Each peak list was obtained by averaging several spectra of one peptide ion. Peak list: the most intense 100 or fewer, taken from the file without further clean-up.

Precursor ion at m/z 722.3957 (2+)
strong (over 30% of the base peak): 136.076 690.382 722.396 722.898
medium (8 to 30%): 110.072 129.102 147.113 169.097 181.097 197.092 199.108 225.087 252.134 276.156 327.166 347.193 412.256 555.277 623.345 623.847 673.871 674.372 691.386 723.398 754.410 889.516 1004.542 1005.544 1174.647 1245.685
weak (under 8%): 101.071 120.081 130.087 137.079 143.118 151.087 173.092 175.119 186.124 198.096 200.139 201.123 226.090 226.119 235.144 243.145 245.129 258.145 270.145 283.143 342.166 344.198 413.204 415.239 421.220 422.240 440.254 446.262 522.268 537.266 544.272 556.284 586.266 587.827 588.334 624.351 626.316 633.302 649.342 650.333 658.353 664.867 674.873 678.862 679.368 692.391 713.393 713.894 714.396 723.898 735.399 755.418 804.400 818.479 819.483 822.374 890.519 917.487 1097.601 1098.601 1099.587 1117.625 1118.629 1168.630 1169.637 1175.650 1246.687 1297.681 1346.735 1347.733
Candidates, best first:
1. PTAGLDAKPFVAEK (confidence 99%)
Modifications: none; Formula: C66H106N16O20; Bonds covered: 12 of 13; Stretches of unproven order: P9-F10
Fragment matches: 120.081 (F immonium) | 129.102 (y1-H2O) | 130.087 (y1-NH3) | 147.113 (y1) | 173.092 (internal TA) | 181.097 (b2-H2O) | 199.108 (b2) | 200.139 (internal AK) | 245.129 (internal PF) | 252.134 (b3-H2O) | 258.145 (y2-H2O) | 270.145 (b3) | 276.156 (y2) | 327.166 (b4) | 344.198 (internal PFV) | 347.193 (y3) | 412.256 (a5) | 415.239 (internal PFVA) | 422.240 (b5-H2O) | 440.254 (b5) | 446.262 (y4) | 537.266 (b6-H2O) | 544.272 (internal PFVAE) | 555.277 (b6) | 556.284 (b6 iso1) | 587.827 (y11^2) | 588.334 (y11^2 iso1) | 623.345 (y12^2) | 623.847 (y12^2 iso1) | 624.351 (y12^2 iso2) | 626.316 (b7) | 649.342 (b13^2) | 664.867 (y13-H2O^2) | 673.871 (y13^2) | 674.372 (y13^2 iso1) | 674.873 (y13^2 iso2) | 690.382 (y6) | 691.386 (y6 iso1) | 692.391 (y6 iso2) | 713.393 (parent-H2O^2) | 713.894 (parent-H2O^2 iso1) | 714.396 (parent-H2O^2 iso2) | 722.396 (parent^2) | 722.898 (parent^2 iso1) | 723.398 (parent^2 iso2) | 723.898 (parent^2 iso3) | 754.410 (b8) | 755.418 (b8 iso1) | 818.479 (y7) | 819.483 (y7 iso1) | 889.516 (y8) | 890.519 (y8 iso1) | 1004.542 (y9) | 1005.544 (y9 iso1) | 1097.601 (b11) | 1098.601 (b11 iso1) | 1099.587 (b11 iso2) | 1117.625 (y10) | 1118.629 (y10 iso1) | 1168.630 (b12) | 1169.637 (b12 iso1) | 1174.647 (y11) | 1175.650 (y11 iso1) | 1245.685 (y12) | 1246.687 (y12 iso1) | 1297.681 (b13) | 1346.735 (y13) | 1347.733 (y13 iso1)

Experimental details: The biological material was derived from Escherichia coli. For these spectra the fragmentation method was HCD.